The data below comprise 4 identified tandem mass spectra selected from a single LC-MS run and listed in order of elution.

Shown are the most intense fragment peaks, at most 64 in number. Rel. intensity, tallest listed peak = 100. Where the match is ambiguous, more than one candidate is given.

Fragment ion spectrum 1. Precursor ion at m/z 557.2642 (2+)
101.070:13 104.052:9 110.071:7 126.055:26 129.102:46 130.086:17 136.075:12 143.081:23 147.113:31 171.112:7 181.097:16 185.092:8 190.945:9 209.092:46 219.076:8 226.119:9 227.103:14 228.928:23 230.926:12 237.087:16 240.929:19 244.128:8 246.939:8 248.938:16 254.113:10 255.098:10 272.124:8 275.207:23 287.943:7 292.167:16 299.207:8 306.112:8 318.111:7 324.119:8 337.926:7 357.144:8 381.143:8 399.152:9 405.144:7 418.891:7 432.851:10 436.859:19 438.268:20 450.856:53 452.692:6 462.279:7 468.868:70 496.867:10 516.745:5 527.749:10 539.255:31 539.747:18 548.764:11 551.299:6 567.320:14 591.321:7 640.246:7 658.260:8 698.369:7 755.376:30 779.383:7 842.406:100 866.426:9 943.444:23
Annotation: y1 = 147.113 | y2 = 275.207 | y3 = 438.268 | y4 = 567.320 | y6 = 755.376 | y7 = 842.406 | y8 = 943.444 | b2 = 272.124 | y1-H2O = 129.102 | y1-NH3 = 130.086 | b2-H2O = 254.113 | b2-NH3 = 255.098 | b4-NH3 = 399.152 | a1 = 143.081 | a2 = 244.128 | internal GME = 318.111 | internal SGME = 405.144 | imm(Q) = 101.070 | imm(M) = 104.052 | imm(Y) = 136.075
Peptide candidates: {"(+42.01)-QTSGMEYKK": "99%"}
Cleavages seen: 7 of 8

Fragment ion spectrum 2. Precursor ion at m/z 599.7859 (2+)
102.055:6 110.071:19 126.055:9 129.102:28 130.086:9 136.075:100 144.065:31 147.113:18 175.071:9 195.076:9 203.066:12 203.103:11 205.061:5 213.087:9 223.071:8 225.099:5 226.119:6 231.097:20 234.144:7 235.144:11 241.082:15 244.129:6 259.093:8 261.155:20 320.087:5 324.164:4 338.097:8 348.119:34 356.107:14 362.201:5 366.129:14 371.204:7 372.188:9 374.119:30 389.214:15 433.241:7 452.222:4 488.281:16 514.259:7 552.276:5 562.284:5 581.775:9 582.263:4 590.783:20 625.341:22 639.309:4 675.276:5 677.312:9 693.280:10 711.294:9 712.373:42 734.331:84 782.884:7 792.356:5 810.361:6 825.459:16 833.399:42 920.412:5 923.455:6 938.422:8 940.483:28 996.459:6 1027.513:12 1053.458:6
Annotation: y1 = 147.113 | y2 = 261.155 | y3 = 389.214 | y4 = 488.281 | y5 = 625.341 | y6 = 712.373 | y7 = 825.459 | y8 = 940.483 | y9 = 1027.513 | y9^2 = 514.259 | b2 = 259.093 | b3 = 374.119 | b6 = 711.294 | b7 = 810.361 | b8 = 938.422 | y1-H2O = 129.102 | y1-NH3 = 130.086 | y2-NH3 = 244.129 | y3-H2O = 371.204 | y3-NH3 = 372.188 | y8-NH3 = 923.455 | b2-H2O = 241.082 | b3-H2O = 356.107 | b6-H2O = 693.280 | b7-H2O = 792.356 | b8-H2O = 920.412 | a1 = 144.065 | a2 = 231.097 | precursor-H2O^2 = 590.783 | internal SD-CO = 175.071 | internal SD = 203.066 | internal SH = 225.099 | internal SHV = 324.164 | internal SHVQ = 452.222 | imm(E) = 102.055 | imm(H) = 110.071
Peptide candidates: {"(+42.01)-ESDLSHVQNK": "99%"}
Cleavages seen: 9 of 9

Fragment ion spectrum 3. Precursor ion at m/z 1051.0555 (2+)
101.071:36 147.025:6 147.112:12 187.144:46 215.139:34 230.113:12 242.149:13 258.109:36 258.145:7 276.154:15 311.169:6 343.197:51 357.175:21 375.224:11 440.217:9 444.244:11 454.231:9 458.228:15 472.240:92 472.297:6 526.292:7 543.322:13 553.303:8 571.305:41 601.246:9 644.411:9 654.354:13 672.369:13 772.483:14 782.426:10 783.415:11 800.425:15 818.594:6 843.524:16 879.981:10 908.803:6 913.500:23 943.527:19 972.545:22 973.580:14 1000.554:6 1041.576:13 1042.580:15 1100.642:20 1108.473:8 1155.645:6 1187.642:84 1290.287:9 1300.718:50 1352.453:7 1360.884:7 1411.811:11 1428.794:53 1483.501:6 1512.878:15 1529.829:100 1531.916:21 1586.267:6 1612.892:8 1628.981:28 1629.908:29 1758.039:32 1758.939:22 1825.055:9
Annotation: y1 = 147.112 | y2 = 276.154 | y3 = 375.224 | y5 = 644.411 | y6 = 772.483 | y8 = 972.545 | y10 = 1187.642 | y11 = 1300.718 | y12 = 1428.794 | y13 = 1529.829 | b2 = 215.139 | b3 = 343.197 | b4 = 472.240 | b5 = 571.305 | b6 = 672.369 | b7 = 800.425 | b8 = 913.500 | y2-H2O = 258.145 | b4-H2O = 454.231 | b5-H2O = 553.303 | b6-H2O = 654.354 | a2 = 187.144 | a4 = 444.244 | precursor-H2O^2 = 1041.576 | internal TQ = 230.113 | internal LQ = 242.149 | internal QE = 258.109 | internal QEV = 357.175 | imm(Q) = 101.071
Peptide candidates: {"TLQEVTQLSQEAQRIVEK at M+1": "90%"}
Cleavages seen: 13 of 17

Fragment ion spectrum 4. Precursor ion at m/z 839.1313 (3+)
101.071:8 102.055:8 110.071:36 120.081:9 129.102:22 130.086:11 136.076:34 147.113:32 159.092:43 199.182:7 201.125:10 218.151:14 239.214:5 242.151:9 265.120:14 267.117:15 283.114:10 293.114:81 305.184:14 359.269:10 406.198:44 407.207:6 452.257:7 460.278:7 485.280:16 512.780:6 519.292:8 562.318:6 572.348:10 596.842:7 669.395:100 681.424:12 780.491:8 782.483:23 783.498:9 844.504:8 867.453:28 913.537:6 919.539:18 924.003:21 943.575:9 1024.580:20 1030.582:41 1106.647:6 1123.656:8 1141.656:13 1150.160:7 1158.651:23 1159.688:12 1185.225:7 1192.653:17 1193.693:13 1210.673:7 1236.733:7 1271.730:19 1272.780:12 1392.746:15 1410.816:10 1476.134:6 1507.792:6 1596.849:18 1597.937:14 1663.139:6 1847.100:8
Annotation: y1 = 147.113 | y2 = 218.151 | y3 = 305.184 | y6 = 572.348 | y7 = 669.395 | y8 = 782.483 | y9 = 919.539 | y9^2 = 460.278 | y11 = 1192.653 | y11^2 = 596.842 | y13 = 1392.746 | b4 = 485.280 | b7 = 780.491 | b9^2 = 512.780 | b10^2 = 562.318 | b11 = 1210.673 | b14 = 1596.849 | b15^2 = 867.453 | b16^2 = 924.003 | y1-H2O = 129.102 | y1-NH3 = 130.086 | y2-NH3 = 201.125 | internal LQ = 242.151 | imm(Q) = 101.071 | imm(E) = 102.055 | imm(H) = 110.071 | imm(W) = 159.092
Peptide candidates: {"RSLQPVVEDVSLSWHLPPGLSAK": "99%"}
Cleavages seen: 13 of 22

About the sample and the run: The sample was obtained from Homo sapiens. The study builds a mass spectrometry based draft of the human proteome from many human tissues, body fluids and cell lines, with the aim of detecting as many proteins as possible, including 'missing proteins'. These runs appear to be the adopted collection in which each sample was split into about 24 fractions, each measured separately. The sample was digested using trypsin. Fragmentation = HCD.